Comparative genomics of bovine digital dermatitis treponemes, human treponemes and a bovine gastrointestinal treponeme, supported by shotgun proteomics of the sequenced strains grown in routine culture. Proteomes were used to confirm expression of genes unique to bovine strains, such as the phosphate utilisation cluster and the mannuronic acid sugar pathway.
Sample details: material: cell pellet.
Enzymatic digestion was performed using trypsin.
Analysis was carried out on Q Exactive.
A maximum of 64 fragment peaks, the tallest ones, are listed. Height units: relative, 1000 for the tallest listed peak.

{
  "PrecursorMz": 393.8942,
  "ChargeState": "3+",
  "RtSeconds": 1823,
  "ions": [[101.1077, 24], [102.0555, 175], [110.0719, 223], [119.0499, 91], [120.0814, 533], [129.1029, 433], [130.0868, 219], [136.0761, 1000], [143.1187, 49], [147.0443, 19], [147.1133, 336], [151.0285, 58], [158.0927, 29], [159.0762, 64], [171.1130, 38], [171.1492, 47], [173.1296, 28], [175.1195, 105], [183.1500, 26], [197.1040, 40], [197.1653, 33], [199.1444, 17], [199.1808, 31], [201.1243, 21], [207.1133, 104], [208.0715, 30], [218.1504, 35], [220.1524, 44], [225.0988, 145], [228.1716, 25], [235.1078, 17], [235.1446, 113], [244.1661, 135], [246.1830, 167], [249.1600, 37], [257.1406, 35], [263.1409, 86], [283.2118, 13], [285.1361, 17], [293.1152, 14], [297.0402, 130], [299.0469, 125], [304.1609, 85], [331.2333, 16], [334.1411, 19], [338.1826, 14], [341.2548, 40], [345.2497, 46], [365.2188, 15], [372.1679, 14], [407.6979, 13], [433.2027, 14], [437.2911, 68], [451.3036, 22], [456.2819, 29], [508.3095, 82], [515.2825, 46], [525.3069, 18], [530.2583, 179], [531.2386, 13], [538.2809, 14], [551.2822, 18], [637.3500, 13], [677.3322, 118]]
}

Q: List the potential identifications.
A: KIVDSEYVVK
Probability: 99%
Runners-up: none in contention

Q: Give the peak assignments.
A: a1 101.1077; imm. E 102.0555; y1-H2O 129.1029; y1-NH3 130.0868; imm. Y 136.0761; y1 147.1133; y3^2 173.1296; y2-H2O 228.1716; y2 246.1830; b3 341.2548; y3 345.2497; b4 456.2819; y4 508.3095; b5-H2O 525.3069; y5 637.3500